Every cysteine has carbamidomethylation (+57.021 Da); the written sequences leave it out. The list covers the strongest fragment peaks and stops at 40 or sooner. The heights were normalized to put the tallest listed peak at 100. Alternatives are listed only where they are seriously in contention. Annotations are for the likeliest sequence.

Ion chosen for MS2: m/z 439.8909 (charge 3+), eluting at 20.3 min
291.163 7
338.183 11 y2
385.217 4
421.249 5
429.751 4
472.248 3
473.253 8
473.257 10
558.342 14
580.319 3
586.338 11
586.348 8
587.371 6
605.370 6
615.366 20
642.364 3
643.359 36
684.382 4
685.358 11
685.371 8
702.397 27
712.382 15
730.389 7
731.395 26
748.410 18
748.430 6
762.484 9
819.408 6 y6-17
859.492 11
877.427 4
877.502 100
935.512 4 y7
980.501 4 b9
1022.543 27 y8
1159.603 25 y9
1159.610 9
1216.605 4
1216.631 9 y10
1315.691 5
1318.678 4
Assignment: TGHSVNLRDYR, very strong, 99%
Theoretical neutral mass: 1316.6585 Da
Bond coverage: 5 of 10
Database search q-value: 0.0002
Residues whose order the peaks leave open: V5-D9, Y10-R11

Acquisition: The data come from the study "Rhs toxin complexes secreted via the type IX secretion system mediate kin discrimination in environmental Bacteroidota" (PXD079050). Species: Chryseobacterium nematophagum. The sample: material: culture supernatant (secreted proteins); genotype: wild type; time: overnight culture; extract: TCA precipitation. Enzymatic digestion was performed using trypsin. Instrument for these spectra: timsTOF HT.